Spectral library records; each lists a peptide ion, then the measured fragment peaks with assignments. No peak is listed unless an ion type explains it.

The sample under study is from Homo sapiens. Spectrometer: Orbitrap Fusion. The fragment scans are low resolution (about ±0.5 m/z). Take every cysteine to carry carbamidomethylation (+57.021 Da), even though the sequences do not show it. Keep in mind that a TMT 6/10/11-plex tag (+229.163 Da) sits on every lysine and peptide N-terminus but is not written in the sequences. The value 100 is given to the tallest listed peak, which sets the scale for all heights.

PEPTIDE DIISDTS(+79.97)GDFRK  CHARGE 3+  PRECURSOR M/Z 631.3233
340.20/74 [y6^3 or y3^2] 345.17/8 [b1] 376.26/11 [y1] 458.25/6 [b2] 511.17/13 [y7-H3PO4^2 or y11-NH3^3] 571.26/4 [b3] 598.61/100 [p-H3PO4^3] 773.37/20 [b5] 874.44/2 [b6] 1115.50/5 [b9-H3PO4]
Probability: 0.95
Other candidates: DIISDT(+79.97)SGDFRK, probability 0.05

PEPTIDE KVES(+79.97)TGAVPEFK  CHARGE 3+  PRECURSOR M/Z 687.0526
442.74/13 [b4-H3PO4^2] 493.28/12 [b5-H3PO4^2] 557.54/44 [b7-H3PO4^2] 606.09/42 [b7^2] 607.35/100 [b8-H3PO4^2] 622.96/8 [y9^2] 638.29/22 [y10-H3PO4^2] 669.46/10 [b2-NH3] 749.35/97 [y4] 750.25/42 [y4 13C]
848.69/10 [y5] 1077.50/5 [y8]
Probability: 0.90
Other candidates: KVEST(+79.97)GAVPEFK, probability 0.05

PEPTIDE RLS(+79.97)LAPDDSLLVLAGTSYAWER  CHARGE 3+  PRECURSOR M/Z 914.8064
157.00/12 [y1-H2O] 159.02/13 [W immonium] 175.03/43 [y1] 284.77/27 [b3-H3PO4^2] 333.72/14 [b3^2] 341.28/55 [b4-H3PO4^2] 425.87/43 [b5^2] 482.85/34 [b7-H3PO4^2] 531.68/55 [b7^2] 540.41/64 [b8-H3PO4^2]
561.15/13 [y4] 568.25/23 [b3-H3PO4] 569.42/11 [b3-H3PO4 13C] 583.87/57 [b9-H3PO4^2] 589.35/36 [b8^2] 626.84/28 [y11^2] 632.87/45 [b9^2] 640.45/97 [b10-H3PO4^2] 666.22/12 [b3] 689.27/36 [b10^2]
724.25/27 [y5] 725.28/13 [y5 13C] 746.02/52 [b11^2] 752.44/17 [b5-H3PO4] 811.29/14 [y6] 850.42/27 [b5] 851.43/11 [b5 13C] 912.39/15 [y7] 952.32/12 [y8-NH3] 969.29/100 [y8]
970.30/72 [y8 13C] 1022.38/14 [y9-H2O] 1040.33/87 [y9] 1041.31/58 [y9 13C] 1079.53/16 [b8-H3PO4] 1153.41/66 [y10] 1154.47/57 [y10 13C] 1252.54/56 [y11] 1253.51/49 [y11 13C] 1279.55/14 [b10-H3PO4]
1280.56/12 [b10-H3PO4 13C] 1365.58/23 [y12] 1366.58/15 [y12 13C] 1392.67/10 [b11-H3PO4]
Probability: 0.99